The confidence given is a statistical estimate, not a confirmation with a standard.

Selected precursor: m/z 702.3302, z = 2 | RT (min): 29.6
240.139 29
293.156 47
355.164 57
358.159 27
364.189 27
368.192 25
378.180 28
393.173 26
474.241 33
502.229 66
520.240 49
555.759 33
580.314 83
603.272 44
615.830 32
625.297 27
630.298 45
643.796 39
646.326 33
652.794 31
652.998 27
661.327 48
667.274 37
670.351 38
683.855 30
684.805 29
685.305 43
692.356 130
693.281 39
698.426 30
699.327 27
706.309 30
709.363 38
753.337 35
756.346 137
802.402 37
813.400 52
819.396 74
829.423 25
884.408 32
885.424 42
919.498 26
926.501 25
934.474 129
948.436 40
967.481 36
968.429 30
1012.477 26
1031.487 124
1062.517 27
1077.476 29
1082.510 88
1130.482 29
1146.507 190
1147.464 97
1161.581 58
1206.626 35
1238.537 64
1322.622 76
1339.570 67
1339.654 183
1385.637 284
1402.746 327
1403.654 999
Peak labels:
699.327: y5
756.346: y6
884.408: y7
1031.487: y8
1146.507: y9
520.240: b4
692.356: y6-CH4SO
967.481: y8-CH4SO
1082.510: y9-CH4SO
240.139: b2-H2O
355.164: b3-H2O
502.229: b4-H2O
630.298: b5-H2O
1077.476: b9-NH3
Best candidate: EKDFQGM[Oxidation]LEYK
Match confidence: near certain, 99%
Chemical formula: C62H94N14O21S; Bond coverage: 5 of 10; Organism: Homo sapiens; Stretches of unproven order: E1-K2, M7-K11

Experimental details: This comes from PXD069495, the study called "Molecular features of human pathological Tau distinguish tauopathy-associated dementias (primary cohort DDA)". Taxon: Homo sapiens. The sample: material: cerebral cortex; clinical group: chronic traumatic encephalopathy; extract: sarkosyl-insoluble fraction. Digest: trypsin. Source instrument: timsTOF Pro.